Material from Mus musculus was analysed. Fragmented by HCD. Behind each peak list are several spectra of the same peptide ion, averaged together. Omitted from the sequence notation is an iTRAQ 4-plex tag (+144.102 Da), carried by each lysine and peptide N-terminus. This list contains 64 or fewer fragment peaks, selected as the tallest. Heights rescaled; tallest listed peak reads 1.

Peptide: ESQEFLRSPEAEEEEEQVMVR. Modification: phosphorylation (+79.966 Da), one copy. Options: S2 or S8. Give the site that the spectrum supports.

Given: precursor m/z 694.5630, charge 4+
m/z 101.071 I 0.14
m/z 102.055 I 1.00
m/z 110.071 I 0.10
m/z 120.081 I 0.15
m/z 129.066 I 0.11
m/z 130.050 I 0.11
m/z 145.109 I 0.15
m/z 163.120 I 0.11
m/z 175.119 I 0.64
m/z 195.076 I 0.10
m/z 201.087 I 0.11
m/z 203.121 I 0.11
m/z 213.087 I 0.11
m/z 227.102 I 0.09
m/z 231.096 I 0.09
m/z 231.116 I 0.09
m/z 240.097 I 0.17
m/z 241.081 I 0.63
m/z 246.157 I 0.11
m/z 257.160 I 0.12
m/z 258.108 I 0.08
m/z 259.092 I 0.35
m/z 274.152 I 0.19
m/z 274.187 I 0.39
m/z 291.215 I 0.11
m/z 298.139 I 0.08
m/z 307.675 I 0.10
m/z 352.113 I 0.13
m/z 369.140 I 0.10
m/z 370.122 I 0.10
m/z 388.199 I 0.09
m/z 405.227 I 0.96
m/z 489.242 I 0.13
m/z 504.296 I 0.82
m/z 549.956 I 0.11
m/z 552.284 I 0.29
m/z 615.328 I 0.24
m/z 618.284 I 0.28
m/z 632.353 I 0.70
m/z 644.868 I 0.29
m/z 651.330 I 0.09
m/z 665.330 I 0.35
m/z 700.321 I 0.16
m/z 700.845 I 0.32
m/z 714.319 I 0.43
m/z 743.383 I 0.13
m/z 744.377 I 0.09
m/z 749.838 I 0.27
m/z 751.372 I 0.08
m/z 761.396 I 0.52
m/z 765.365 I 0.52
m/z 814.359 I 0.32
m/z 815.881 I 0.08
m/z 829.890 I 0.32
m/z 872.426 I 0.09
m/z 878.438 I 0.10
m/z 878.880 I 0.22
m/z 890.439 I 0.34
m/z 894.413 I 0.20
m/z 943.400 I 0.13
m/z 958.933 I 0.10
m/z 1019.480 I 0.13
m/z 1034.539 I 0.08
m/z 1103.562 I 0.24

Checked against b3 at 489.242, b4 at 618.284 and b6 at 878.438: S8 fits, no fit for S2. The location is S8: ESQEFLRS[Phospho]PEAEEEEEQVMVR.

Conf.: almost certain
Assigned peaks: 101.071 imm. Q, 102.055 imm. E, 120.081 imm. F, 145.109 whole tag, 175.119 y1, 201.087 int EA, 203.121 int VM-CO, 227.102 int PE, 231.096 int EE-CO, 231.116 int VM, 240.097 int QE-H2O, 241.081 int EE-H2O, 246.157 a1, 257.160 y2-NH3, 258.108 int QE, 259.092 int EE, 274.152 b1, 274.187 y2, 298.139 int PEA, 388.199 y3-NH3, 405.227 y3, 489.242 b3, 504.296 y4, 552.284 b8-H3PO4^2, 615.328 y5-NH3, 618.284 b4, 632.353 y5, 665.330 b10-H3PO4^2, 700.845 b11-H3PO4^2, 714.319 b10^2, 743.383 y6-H2O, 744.377 y6-NH3, 749.838 b11^2, 761.396 y6, 814.359 b12^2, 829.890 b13-H3PO4^2, 872.426 y7-H2O, 878.438 b6, 878.880 b13^2, 890.439 y7, 894.413 b14-H3PO4^2, 943.400 b14^2, 958.933 b15-H3PO4^2, 1019.480 y8, 1034.539 b7, 1103.562 b8-H3PO4